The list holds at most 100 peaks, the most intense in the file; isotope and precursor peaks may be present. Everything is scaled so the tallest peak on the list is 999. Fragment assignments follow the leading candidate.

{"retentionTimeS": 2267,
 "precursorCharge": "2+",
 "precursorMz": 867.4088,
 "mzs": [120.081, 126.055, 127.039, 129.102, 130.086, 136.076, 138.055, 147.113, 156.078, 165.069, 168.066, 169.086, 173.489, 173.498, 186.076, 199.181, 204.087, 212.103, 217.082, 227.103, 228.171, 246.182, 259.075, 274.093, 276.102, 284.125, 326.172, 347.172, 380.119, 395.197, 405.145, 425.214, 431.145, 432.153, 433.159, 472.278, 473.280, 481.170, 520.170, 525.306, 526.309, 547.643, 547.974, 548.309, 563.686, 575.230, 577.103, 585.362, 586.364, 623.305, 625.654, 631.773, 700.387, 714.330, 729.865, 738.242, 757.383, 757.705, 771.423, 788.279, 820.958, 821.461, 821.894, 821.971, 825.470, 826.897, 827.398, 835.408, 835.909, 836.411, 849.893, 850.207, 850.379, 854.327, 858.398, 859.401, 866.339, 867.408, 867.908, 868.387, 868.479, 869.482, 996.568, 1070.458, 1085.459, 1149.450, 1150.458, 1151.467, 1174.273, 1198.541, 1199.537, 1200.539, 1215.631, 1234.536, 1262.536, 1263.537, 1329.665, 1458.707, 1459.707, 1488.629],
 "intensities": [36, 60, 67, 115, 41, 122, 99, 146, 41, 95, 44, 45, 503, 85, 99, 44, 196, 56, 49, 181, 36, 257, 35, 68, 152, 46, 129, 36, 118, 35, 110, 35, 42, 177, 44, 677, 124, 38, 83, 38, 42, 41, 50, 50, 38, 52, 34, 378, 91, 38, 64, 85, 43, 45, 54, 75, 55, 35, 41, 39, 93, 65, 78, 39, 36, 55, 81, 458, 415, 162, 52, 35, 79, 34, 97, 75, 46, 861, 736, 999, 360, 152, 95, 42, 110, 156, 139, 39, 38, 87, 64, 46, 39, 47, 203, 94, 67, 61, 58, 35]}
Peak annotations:
precursor^2+ 867.408
precursor^2+ M+1 867.908
y4 472.278
precursor-64^2+ 835.408
precursor-64^2+ M+1 835.909
y5 585.362
y2 246.182
b10 1262.536
precursor-64^2+ M+2 836.411
b9 1149.450
b2 276.102
y1 147.113
b9 M+1 1150.458
internal DIP 326.172
y4 M+1 473.280
y1-18 129.102
b3 405.145
b9-64 1085.459
precursor-18^2+ 858.398
y9 996.568
b10 M+1 1263.537
y5 M+1 586.364
b10-64 1198.541
b10^2+ 631.773
b4 520.170
b5 738.242
y11 1329.665
b10-64 M+1 1199.537
y12 1458.707
y12 M+1 1459.707
b2-64 212.103
y12^2+ 729.865
b9^2+ 575.230
a10 1234.536
internal PAD 284.125
b10-64 M+2 1200.539
y6 700.387
y7 771.423
y1-17 130.086
b9 M+2 1151.467
internal PADIPE 623.305
y2-18 228.171
b12 1488.629
b2-17 259.075
Suggested sequence: M(+15.99)QEDW(+31.99)KPADIPEVK
Reliability: 0.90
Molecular formula: C75H116N18O27S
Calculated monoisotopic mass: 1732.7978 Da
Precursor mass error: +3.0 ppm
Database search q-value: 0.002
Observed mass: 1732.803 Da

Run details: Cleavage enzyme: trypsin. Spectra were recorded on Orbitrap Fusion using HCD fragmentation.